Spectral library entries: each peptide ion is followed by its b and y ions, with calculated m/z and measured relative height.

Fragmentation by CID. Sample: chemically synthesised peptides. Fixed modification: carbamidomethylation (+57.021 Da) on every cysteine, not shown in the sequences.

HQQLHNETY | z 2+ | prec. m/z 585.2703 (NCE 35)
-----
182.08:3 [y1]
254.14:1 [b4++]
266.12:7 [b2]
283.13:9 [y2]
322.67:5 [b5++]
332.14:1 [y5++]
379.69:23 [b6++]
388.68:1 [y6++]
394.18:5 [b3]
412.17:1 [y3]
444.21:72 [b7++]
452.71:1 [y7++]
494.73:100 [b8++]
507.27:15 [b4]
516.74:3 [y8++]
526.21:4 [y4]
644.33:26 [b5]
663.27:11 [y5]
758.37:10 [b6]
776.36:3 [y6]
887.41:15 [b7]
904.42:6 [y7]
988.46:1 [b8]
1032.47:5 [y8]
-----

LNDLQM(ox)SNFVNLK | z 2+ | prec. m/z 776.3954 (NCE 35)
-----
228.13:4 [b2]
260.20:10 [y2]
343.16:41 [b3]
374.24:52 [y3]
411.23:11 [y7++]
456.25:17 [b4]
473.31:34 [y4]
484.75:1 [y8++]
548.78:14 [y9++]
584.30:19 [b5]
605.32:13 [y10++]
620.38:31 [y5]
662.83:11 [y11++]
719.85:10 [y12++]
731.34:18 [b6]
734.42:31 [y6]
818.37:5 [b7]
821.45:76 [y7]
932.41:9 [b8]
968.49:100 [y8]
1079.48:39 [b9]
1096.55:83 [y9]
1178.55:31 [b10]
1209.63:21 [y10]
1292.59:15 [b11]
1324.66:25 [y11]
1405.68:17 [b12]
1438.70:1 [y12]
-----

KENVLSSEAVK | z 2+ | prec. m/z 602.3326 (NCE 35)
-----
246.18:6 [y2]
258.14:6 [b2]
317.22:11 [y3]
336.19:1 [b6++]
367.21:1 [y7++]
372.19:4 [b3]
444.23:3 [b8++]
446.26:5 [y4]
471.26:17 [b4]
473.76:1 [y9++]
479.75:5 [b9++]
529.28:1 [b10++]
533.29:14 [y5]
538.29:1 [y10++]
584.34:38 [b5]
620.33:50 [y6]
671.37:3 [b6]
733.41:72 [y7]
758.40:2 [b7]
832.48:22 [y8]
887.45:18 [b8]
946.52:63 [y9]
958.48:32 [b9]
1057.55:56 [b10]
1075.56:100 [y10]
-----

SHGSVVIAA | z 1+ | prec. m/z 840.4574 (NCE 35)
-----
274.18:1 [y3]
282.12:1 [b3]
369.15:2 [b4]
373.24:1 [y4]
468.22:12 [b5]
472.31:1 [y5]
559.34:3 [y6]
567.29:42 [b6]
616.37:2 [y7]
680.37:91 [b7]
751.41:100 [b8]
753.43:1 [y8]
-----

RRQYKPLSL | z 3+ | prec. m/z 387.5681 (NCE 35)
-----
132.10:11 [y1]
157.11:2 [b2++]
219.13:25 [y2]
221.14:2 [b3++]
279.19:1 [y5++]
302.67:1 [b4++]
313.21:2 [b2]
332.22:2 [y3]
360.72:8 [y6++]
366.72:65 [b5++]
415.24:4 [b6++]
424.75:5 [y7++]
429.27:8 [y4]
441.27:1 [b3]
471.79:100 [b7++]
502.80:1 [y8++]
515.30:38 [b8++]
557.37:1 [y5]
604.33:1 [b4]
720.43:1 [y6]
732.43:1 [b5]
829.48:1 [b6]
848.49:1 [y7]
-----

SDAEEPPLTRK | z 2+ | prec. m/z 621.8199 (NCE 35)
-----
203.07:2 [b2]
274.10:5 [b3]
303.21:1 [y2]
307.70:1 [y5++]
356.23:11 [y6++]
403.15:7 [b4]
404.26:3 [y3]
420.75:3 [y7++]
485.27:3 [y8++]
517.35:1 [y4]
520.79:64 [y9++]
532.19:14 [b5]
548.77:1 [b10++]
578.30:2 [y10++]
614.40:6 [y5]
629.24:1 [b6]
711.45:100 [y6]
726.29:1 [b7]
839.38:2 [b8]
840.49:15 [y7]
940.43:1 [b9]
969.54:3 [y8]
1040.57:1 [y9]
1096.53:2 [b10]
-----

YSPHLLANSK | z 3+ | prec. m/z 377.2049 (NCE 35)
-----
147.11:1 [y1]
210.12:1 [y4++]
234.14:1 [y2]
243.11:1 [b4++]
251.10:13 [b2]
266.66:1 [y5++]
299.65:2 [b5++]
323.20:2 [y6++]
348.16:1 [b3]
348.19:1 [y3]
356.19:1 [b6++]
391.71:11 [b7++]
391.73:11 [y7++]
419.22:4 [y4]
440.26:100 [y8++]
483.77:20 [y9++]
485.21:4 [b4]
492.25:1 [b9++]
532.31:3 [y5]
598.30:1 [b5]
645.39:3 [y6]
711.38:1 [b6]
782.42:1 [b7]
782.45:1 [y7]
879.50:1 [y8]
-----

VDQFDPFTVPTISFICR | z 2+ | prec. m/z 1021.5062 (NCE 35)
-----
335.15:1 [y2]
343.16:2 [b3]
448.23:1 [y3]
490.23:2 [b4]
497.26:1 [y8++]
546.80:1 [y9++]
595.30:2 [y4]
597.32:1 [y10++]
605.26:9 [b5]
670.86:1 [y11++]
682.33:16 [y5]
702.31:1 [b6]
719.38:2 [y12++]
795.42:2 [y6]
849.38:6 [b7]
850.43:3 [y14++]
896.47:1 [y7]
914.46:3 [y15++]
950.43:9 [b8]
971.97:1 [y16++]
993.52:100 [y8]
1049.49:36 [b9]
1092.59:12 [y9]
1146.55:1 [b10]
1193.63:7 [y10]
1247.59:1 [b11]
1340.70:1 [y11]
1360.68:5 [b12]
1437.76:27 [y12]
1447.71:1 [b13]
1552.78:4 [y13]
1594.78:1 [b14]
1699.85:1 [y14]
1707.86:1 [b15]
1827.91:1 [y15]
1867.89:1 [b16]
-----